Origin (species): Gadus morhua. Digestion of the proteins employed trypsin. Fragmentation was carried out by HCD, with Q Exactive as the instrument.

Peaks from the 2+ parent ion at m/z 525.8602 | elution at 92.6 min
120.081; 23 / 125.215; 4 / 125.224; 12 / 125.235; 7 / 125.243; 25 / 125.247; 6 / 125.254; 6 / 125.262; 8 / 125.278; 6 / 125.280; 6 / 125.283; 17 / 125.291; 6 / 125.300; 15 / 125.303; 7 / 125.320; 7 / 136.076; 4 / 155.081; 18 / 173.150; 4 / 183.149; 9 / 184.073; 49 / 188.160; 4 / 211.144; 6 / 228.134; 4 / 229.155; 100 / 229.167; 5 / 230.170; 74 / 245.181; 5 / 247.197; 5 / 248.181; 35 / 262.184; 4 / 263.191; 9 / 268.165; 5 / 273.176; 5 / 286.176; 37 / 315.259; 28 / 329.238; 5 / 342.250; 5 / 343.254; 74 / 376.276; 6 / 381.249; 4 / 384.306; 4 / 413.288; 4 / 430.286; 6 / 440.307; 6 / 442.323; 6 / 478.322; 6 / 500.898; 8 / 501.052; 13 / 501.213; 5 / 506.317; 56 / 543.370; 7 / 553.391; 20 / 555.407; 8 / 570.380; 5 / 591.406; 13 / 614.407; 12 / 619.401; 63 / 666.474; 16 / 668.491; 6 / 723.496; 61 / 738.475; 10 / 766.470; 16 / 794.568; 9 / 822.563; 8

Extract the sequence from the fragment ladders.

The precursor's neutral mass is 1049.706 Da, given m/z 525.8602 and charge 2+.

b ladder, starting at 1.007 for a proton, read from the N-terminus:
b1 343.254: +342.247 = L/I with the terminal +229.16
b2 440.307: +97.053 = P
b3 553.391: +113.084 = L/I
b4 666.474: +113.083 = L/I
b5 723.496: +57.022 = G
b6 822.563: +99.067 = V
From the final b ion to the full peptide (MH+, water subtracted): 210.14 = tentatively L/I + P, order unknown

Combined: [+229.1629]-LPLLGV(210.14 Da). These steps give only the mass of each gap. Read L as L or I.

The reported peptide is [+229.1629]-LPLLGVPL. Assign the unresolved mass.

- PL: calculated 210.137, observed 210.14
Its calculated mass is 1049.705 Da, and the precursor gives 1049.706.

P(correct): 0.98
Fragment assignments:
* 229.155 = y2
* 343.254 = b1
* 440.307 = b2
* 553.391 = b3
* 666.474 = b4
* 723.496 = b5
* 822.563 = b6
* 211.144 = y2-H2O
* 315.259 = a1
* 794.568 = a6
* 381.249 = internal PLLG
* 230.170 = whole tag